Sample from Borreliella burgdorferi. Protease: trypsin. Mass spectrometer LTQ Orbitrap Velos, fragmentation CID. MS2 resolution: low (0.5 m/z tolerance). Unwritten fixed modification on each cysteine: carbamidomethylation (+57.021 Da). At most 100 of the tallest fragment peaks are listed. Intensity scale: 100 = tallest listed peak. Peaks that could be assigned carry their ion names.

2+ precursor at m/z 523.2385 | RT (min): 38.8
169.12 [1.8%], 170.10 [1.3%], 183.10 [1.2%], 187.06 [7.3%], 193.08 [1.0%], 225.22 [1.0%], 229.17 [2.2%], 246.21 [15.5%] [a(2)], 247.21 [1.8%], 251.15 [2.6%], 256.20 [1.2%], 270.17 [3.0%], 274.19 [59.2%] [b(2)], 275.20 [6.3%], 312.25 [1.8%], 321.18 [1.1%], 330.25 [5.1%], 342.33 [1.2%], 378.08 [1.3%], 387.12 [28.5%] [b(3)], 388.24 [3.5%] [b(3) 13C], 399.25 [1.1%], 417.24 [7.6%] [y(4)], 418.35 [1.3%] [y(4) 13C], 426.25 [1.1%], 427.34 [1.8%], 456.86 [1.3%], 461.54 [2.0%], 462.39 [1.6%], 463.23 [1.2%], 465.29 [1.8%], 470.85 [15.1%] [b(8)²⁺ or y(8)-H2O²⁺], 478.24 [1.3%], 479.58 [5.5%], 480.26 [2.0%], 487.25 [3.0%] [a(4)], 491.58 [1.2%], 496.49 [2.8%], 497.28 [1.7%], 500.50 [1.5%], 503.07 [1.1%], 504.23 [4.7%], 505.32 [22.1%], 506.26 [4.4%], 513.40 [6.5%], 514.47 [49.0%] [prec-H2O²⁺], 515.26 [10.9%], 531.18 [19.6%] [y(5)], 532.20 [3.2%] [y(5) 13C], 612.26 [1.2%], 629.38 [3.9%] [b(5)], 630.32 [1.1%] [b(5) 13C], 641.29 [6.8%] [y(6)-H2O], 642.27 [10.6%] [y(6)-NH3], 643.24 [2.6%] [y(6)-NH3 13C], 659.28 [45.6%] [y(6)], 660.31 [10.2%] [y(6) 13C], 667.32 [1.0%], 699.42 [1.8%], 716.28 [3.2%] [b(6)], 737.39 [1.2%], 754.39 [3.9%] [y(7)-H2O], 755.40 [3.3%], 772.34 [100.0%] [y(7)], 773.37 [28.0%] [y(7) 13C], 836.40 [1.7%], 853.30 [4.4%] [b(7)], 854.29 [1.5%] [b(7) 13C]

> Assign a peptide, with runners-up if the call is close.
SWIQNSHSS, 99%

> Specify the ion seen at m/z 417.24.
The m/z 417.24 peak is y(4), meaning the last 4 residues (SHSS), charge 1+.

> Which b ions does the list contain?
b2, b3, b5, b6 and b7.

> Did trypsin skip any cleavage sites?
There are none.